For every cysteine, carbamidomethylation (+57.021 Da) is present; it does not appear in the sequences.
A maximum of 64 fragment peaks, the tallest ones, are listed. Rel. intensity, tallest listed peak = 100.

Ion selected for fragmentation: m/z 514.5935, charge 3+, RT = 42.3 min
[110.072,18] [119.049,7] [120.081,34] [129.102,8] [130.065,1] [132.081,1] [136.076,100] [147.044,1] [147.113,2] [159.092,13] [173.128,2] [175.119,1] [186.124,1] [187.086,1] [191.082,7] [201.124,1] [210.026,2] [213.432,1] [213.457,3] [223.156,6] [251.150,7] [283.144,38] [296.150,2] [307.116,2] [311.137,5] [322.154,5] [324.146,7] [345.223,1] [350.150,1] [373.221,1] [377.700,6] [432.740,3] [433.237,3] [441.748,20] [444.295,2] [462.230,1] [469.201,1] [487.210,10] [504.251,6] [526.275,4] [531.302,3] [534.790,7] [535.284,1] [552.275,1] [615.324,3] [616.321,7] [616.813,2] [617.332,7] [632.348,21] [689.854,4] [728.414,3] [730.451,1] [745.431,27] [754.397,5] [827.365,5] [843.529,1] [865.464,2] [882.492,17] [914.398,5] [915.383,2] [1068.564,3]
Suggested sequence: YFYWHLTNNRK - near certain, 99%
PTMs: none | Molecular formula: C74H100N20O17 | Share of listed intensity explained: 82% | Backbone bonds with an ion: 8 of 10 | Protein's organism: Dreissena polymorpha
Peaks accounted for:
- 110.072: imm(H)
- 120.081: imm(F)
- 129.102: y1-H2O
- 136.076: imm(Y)
- 147.113: y1
- 159.092: imm(W)
- 223.156: HL-CO internal
- 251.150: HL internal
- 283.144: a2
- 296.150: WH-CO internal
- 311.137: b2
- 322.154: YW-CO internal
- 324.146: WH internal
- 350.150: YW internal
- 373.221: y6²⁺
- 432.740: y7-H2O²⁺
- 433.237: y7-NH3²⁺
- 441.748: y7²⁺
- 487.210: YWH internal
- 526.275: y8-NH3²⁺
- 531.302: y4
- 534.790: y8²⁺
- 615.324: y5-NH3
- 616.321: y9²⁺
- 632.348: y5
- 689.854: y10²⁺
- 745.431: y6
- 865.464: y7-NH3
- 882.492: y7
- 1068.564: y8

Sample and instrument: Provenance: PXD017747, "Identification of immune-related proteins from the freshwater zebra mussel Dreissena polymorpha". The biological source of the sample is Dreissena polymorpha. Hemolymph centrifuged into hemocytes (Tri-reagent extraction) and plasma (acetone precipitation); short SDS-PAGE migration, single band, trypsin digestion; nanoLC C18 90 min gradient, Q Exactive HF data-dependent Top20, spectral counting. Peptides were generated by digestion with trypsin. The instrument was Q Exactive HF.